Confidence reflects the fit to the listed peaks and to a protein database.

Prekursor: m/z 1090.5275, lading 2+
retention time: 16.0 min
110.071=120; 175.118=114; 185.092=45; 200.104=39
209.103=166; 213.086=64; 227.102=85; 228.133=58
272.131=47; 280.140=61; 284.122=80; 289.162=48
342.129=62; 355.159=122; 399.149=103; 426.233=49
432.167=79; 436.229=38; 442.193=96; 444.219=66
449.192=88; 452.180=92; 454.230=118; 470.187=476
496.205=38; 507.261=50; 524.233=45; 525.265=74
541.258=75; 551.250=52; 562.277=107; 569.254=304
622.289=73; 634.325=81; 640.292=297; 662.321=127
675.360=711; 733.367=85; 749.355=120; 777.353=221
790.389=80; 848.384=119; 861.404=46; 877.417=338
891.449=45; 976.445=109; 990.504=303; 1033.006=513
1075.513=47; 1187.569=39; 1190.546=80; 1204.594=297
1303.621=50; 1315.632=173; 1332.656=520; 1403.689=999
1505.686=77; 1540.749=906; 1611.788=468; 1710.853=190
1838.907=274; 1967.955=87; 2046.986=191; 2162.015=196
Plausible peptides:
- DPEGAVAHAQDVISDLLC(cam)NR: secure
Calculated monoisotopic mass: 2179.0328 Da; Precursor error: +3.5 ppm; Bonds covered: 18 of 19; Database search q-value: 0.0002; Neutral mass: 2179.040 Da
Labelled peaks:
immonium H	110.071
y1	175.118
a2	185.092
int(AQ)	200.104
int(AH)	209.103
b2	213.086
int(PE)	227.102
int(GAV)	228.133
y2-NH3	272.131
int(AHA)	280.140
int(PEG)	284.122
y2	289.162
b3	342.129
int(PEGA)	355.159
b4	399.149
y3-NH3	432.167
a5	442.193
y3	449.192
b5-H2O	452.180
int(PEGAV)	454.230
b5	470.187
int(PEGAVA)	525.265
a6	541.258
b6-H2O	551.250
y4	562.277
b6	569.254
b7	640.292
y5	675.360
a8	749.355
b8	777.353
y6	790.389
b9	848.384
y7	877.417
y16++	891.449
b10	976.445
y8	990.504
y19++	1033.006
y10-NH3	1187.569
b12	1190.546
y10	1204.594
b13	1303.621
y11-NH3	1315.632
y11	1332.656
y12	1403.689
b15	1505.686
y13	1540.749
y14	1611.788
y15	1710.853
y17	1838.907
y18	1967.955
y19-H2O	2046.986

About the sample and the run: Digestion protease: trypsin. Recorded on Orbitrap Fusion Lumos.